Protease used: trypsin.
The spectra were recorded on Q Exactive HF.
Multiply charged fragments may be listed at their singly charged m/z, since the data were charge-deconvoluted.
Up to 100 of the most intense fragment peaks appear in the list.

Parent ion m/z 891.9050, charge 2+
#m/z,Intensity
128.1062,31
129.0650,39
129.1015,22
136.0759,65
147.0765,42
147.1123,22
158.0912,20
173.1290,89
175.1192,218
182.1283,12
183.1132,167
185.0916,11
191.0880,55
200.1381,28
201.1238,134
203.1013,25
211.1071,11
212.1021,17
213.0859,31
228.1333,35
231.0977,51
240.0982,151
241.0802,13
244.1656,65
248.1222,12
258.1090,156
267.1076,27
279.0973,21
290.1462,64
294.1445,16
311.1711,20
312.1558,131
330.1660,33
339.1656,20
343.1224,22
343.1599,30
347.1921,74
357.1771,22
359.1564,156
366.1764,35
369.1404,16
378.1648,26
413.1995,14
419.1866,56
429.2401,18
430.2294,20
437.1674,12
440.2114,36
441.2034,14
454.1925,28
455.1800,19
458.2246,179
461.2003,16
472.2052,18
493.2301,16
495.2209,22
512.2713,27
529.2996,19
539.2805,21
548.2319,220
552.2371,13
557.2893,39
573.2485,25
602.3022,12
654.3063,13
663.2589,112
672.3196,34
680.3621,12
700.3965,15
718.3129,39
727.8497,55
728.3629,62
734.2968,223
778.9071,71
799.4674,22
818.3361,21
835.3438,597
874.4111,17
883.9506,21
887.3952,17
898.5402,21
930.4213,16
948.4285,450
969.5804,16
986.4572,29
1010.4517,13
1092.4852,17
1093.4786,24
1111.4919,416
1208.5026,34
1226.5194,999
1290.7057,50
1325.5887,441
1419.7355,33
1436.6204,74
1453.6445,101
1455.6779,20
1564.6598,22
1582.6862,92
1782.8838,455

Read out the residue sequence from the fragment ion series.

Given a precursor m/z of 891.9050 and a charge of 2+, the neutral mass equals 1781.795 Da.

y ions: C-terminus first, starting mass water plus a proton (19.018):
y1 175.1192: +156.1014 = R
y2 290.1462: +115.0270 = D
y3 419.1866: +129.0404 = E
y4 548.2319: +129.0453 = E
y5 663.2589: +115.0270 = D
y6 734.2968: +71.0379 = A
y7 835.3438: +101.0470 = T
y8 948.4285: +113.0847 = L/I
y9 1111.4919: +163.0634 = Y
y10 1226.5194: +115.0275 = D
y11 1325.5887: +99.0693 = V
y12 1453.6445: +128.0558 = Q
y13 1582.6862: +129.0417 = E
Delta mass, final y ion to intact peptide (MH+): 200.12 = possibly L/I + S, or T + V

b ions read from the N-terminal end; the starting point is a proton (1.007):
b2 201.1238: +200.1165 = possibly L/I + S, or T + V
b3 330.1660: +129.0422 = E
b4 458.2246: +128.0586 = Q
b5 557.2893: +99.0647 = V
b6 672.3196: +115.0303 = D

Partial sequence: <gap 200.1165>EQVDYLTADEEDR. I and L are not distinguished.

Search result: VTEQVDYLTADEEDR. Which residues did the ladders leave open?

Gap 200.1165 -> VT (200.116)
The peptide's calculated mass is 1781.796 Da.

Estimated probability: 99%
Assignments: 1226.5194 (y10), 835.3438 (y7), 948.4285 (y8), 1325.5887 (y11), 1111.4919 (y9), 734.2968 (y6), 548.2319 (y4), 175.1192 (y1), 458.2246 (b4), 183.1132 (b2-H2O), 258.1090 (int(EQ)), 359.1564 (int(TEQ)), 240.0982 (int(EQ-H2O)), 201.1238 (b2), 312.1558 (b3-H2O), 663.2589 (y5), 1453.6445 (y12), 1582.6862 (y13), 173.1290 (a2), 1436.6204 (y12-NH3), 136.0759 (Imm-Y), 290.1462 (y2), 419.1866 (y3), 231.0977 (int(TE)), 557.2893 (b5), 440.2114 (b4-H2O), 228.1333 (int(QV)), 1208.5026 (y10-H2O), 672.3196 (b6), 330.1660 (b3), 213.0859 (int(TE-H2O)), 343.1599 (int(QVD)), 200.1381 (int(QV-CO)), 378.1648 (int(VDY)), 203.1013 (int(TE-CO)), 1093.4786 (y9-H2O), 357.1771 (int(EQV)), 539.2805 (b5-H2O), 279.0973 (int(DY)), 430.2294 (a4), 158.0912 (y1-NH3), 339.1656 (int(EQV-H2O)), 529.2996 (a5), 472.2052 (int(EQVD)), 930.4213 (y8-H2O), 493.2301 (int(DYLT)), 441.2034 (b4-NH3), 654.3063 (b6-H2O)